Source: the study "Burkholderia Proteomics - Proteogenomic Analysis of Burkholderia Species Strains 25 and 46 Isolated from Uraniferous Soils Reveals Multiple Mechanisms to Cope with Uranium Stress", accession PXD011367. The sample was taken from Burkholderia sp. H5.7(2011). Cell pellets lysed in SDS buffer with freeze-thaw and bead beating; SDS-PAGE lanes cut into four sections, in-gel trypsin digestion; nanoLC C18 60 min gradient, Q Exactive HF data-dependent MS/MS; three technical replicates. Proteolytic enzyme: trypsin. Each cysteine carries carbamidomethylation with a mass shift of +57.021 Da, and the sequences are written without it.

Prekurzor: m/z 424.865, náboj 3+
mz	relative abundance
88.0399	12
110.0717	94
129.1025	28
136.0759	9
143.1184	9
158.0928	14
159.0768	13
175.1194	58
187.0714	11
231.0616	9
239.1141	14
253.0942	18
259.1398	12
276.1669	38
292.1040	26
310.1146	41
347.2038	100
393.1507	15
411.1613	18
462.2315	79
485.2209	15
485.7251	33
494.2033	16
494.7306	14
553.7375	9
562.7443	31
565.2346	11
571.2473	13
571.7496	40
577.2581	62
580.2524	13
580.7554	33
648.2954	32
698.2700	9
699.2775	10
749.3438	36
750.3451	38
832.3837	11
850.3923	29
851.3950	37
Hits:
#1 LGDHTTADDATR [0.99]
PTMs: none; Formula: C50H81N17O22; Theoretical neutral mass: 1271.5742 Da; Backbone bonds with an ion: 9 of 11; Order not fixed by the main ion series: G2-H4
Peaks accounted for: Imm-D at 88.04 | Imm-H at 110.07 | a2 at 143.12 | y1-NH3 at 158.09 | AD-CO internal at 159.08 | y1 at 175.12 | AD internal at 187.07 | DD internal at 231.06 | HT internal at 239.11 | DH internal at 253.09 | y2-NH3 at 259.14 | y2 at 276.17 | GDH internal at 310.11 | y3 at 347.20 | GDHT internal at 411.16 | y4 at 462.23 | y9-H2O++ at 485.22 | y11-H2O++ at 571.25 | y5 at 577.26 | y11++ at 580.25 | y6 at 648.30 | y7 at 749.34 | y8-H2O at 832.38 | y8 at 850.39